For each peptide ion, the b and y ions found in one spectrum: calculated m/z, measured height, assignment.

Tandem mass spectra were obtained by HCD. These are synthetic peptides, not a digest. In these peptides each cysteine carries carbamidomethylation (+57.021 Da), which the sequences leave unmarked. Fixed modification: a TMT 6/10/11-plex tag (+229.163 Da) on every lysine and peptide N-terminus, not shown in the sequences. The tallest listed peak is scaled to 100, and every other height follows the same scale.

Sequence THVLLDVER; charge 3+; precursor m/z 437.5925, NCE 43
175.119|41 y1
234.642|17 b2^2
284.176|3 b3^2
304.162|5 y2
331.218|50 b1
340.718|1 b4^2
403.230|39 y3
468.277|100 b2
518.257|18 y4
567.345|10 b3
631.341|18 y5
744.425|10 y6

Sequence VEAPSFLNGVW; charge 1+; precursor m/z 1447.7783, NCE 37
205.097|1 y1
304.166|3 y2
329.239|30 b1
458.281|100 b2
529.318|59 b3
626.371|10 b4
713.403|32 b5
860.472|28 b6
919.467|1 y8
973.556|14 b7
1087.599|14 b8
1144.620|15 b9
1243.688|3 b10

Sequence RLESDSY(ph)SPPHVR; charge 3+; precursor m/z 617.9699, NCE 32
175.119|31 y1
193.639|4 b1^2
274.187|8 y2
303.180|13 y5^2
314.703|15 b3^2
346.696|4 y6^2
358.219|5 b4^2
415.732|100 b5^2
459.248|11 b6^2
508.299|12 y4
580.763|12 b7^2
605.352|25 y5
624.279|22 b8^2
692.384|13 y6
789.861|9 b11^2
839.395|4 b12^2
935.414|4 y7
1022.445|27 y8
1137.472|6 y9
1224.505|5 y10